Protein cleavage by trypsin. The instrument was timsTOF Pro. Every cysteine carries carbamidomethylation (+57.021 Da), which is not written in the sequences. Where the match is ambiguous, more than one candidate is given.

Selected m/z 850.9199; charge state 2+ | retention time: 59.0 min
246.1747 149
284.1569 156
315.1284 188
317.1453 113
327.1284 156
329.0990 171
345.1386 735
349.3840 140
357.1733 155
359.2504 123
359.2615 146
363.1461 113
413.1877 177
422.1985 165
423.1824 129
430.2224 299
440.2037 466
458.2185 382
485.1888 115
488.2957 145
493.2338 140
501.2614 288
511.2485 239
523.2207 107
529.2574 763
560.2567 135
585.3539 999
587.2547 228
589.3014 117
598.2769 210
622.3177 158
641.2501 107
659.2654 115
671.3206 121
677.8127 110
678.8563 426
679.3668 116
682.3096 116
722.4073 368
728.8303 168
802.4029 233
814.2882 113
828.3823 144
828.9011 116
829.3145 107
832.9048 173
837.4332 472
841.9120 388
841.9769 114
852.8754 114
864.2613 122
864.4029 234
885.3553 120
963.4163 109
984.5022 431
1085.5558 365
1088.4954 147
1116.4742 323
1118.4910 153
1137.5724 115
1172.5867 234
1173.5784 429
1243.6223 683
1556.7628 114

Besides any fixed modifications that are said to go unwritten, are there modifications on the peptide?
No modification to report.

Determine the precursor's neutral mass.
Neutral mass = 2 × (m/z − 1.00728) = 1699.825 Da.

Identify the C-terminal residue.
Residue: lysine (K).

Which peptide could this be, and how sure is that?
TGGEIASTFDHPELVK, probability 0.99

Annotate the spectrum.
{"585.3539": "y(5)", "529.2574": "b(6)", "345.1386": "b(4)", "1243.6223": "y(11)", "837.4332": "y(7)", "440.2037": "b(5)-H2O", "984.5022": "y(8)", "678.8563": "y(12)++", "841.9120": "p-H2O++", "458.2185": "b(5)", "722.4073": "y(6)", "1085.5558": "y(9)", "1116.4742": "b(11)", "501.2614": "a(6)", "511.2485": "b(6)-H2O", "864.4029": "b(9)", "1172.5867": "y(10)", "598.2769": "b(7)-H2O", "622.3177": "y(11)++", "327.1284": "b(4)-H2O", "357.1733": "GGEI internal", "246.1747": "y(2)", "1088.4954": "a(11)", "359.2615": "y(3)", "488.2957": "y(4)", "317.1453": "a(4)"}